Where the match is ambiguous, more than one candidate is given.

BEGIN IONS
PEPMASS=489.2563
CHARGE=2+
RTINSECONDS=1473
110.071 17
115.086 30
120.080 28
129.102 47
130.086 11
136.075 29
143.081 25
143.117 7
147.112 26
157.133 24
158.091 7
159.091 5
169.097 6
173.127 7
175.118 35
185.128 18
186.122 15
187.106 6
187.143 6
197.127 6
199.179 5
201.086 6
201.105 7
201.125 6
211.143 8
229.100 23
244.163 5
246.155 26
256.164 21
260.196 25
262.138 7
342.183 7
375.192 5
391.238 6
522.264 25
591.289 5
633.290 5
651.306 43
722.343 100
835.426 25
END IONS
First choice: AAIAEFEAR
Probability: 0.99
PTMs: none
Error: +0.3 ppm
Share of listed intensity explained: 58%
Bond coverage: 6 of 8
Measured neutral mass: 976.498 Da
Order taken from the database: F6-E7
Peak assignments: 115.09 -> a2 | 120.08 -> imm. F | 143.08 -> b2 | 157.13 -> int. AI-CO | 158.09 -> y1-NH3 | 175.12 -> y1 | 185.13 -> int. AI | 201.09 -> int. AE | 246.16 -> y2 | 256.16 -> b3 | 522.26 -> y4 | 633.29 -> y5-H2O | 651.31 -> y5 | 722.34 -> y6 | 835.43 -> y7

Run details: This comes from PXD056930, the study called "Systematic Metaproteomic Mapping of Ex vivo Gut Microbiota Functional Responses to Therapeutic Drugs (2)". Sample conditions: organism: human gut metagenome; material: feces (ex vivo cultured gut microbiota). Proteins were subjected to digestion with trypsin. Precursors were fragmented using HCD; instrument: Orbitrap Exploris 480.